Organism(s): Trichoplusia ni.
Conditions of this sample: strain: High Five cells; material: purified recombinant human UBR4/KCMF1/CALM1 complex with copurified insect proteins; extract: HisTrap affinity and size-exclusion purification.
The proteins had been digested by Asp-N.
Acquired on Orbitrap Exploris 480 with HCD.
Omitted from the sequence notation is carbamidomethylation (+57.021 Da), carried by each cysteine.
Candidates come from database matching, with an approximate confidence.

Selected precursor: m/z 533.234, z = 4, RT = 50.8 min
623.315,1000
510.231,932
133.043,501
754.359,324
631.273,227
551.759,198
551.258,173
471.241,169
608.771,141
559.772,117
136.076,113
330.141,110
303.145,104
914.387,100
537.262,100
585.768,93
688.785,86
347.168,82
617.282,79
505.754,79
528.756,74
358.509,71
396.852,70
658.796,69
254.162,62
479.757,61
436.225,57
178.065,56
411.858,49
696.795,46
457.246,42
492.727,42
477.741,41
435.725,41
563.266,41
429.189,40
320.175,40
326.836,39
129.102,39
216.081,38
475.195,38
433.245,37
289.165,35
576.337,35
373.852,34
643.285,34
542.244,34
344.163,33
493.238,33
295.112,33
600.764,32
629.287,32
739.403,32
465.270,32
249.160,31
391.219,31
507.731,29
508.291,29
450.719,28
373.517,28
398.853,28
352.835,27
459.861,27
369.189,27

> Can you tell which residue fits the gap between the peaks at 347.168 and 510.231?
Peak-to-peak difference 163.063; matches tyrosine (Y), residue mass 163.063.

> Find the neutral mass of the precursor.
It comes to 2128.907 Da, via (m/z − 1.00728) × 4.

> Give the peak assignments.
133.043 -> immonium C(cam); 136.076 -> immonium Y; 254.162 -> internal PR; 295.112 -> internal YM; 320.175 -> internal YR; 330.141 -> y3-NH3; 347.168 -> y3; 369.189 -> b3; 391.219 -> internal PRH; 493.238 -> b8 2+; 510.231 -> y4; 528.756 -> b9 2+; 563.266 -> b5; 576.337 -> internal PRHGK; 608.771 -> b10 2+; 623.315 -> y5; 688.785 -> b11 2+; 739.403 -> internal PRHGKY; 754.359 -> y6; 914.387 -> y7

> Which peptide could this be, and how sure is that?
DPRHGKYMACCMLYRGD (99%)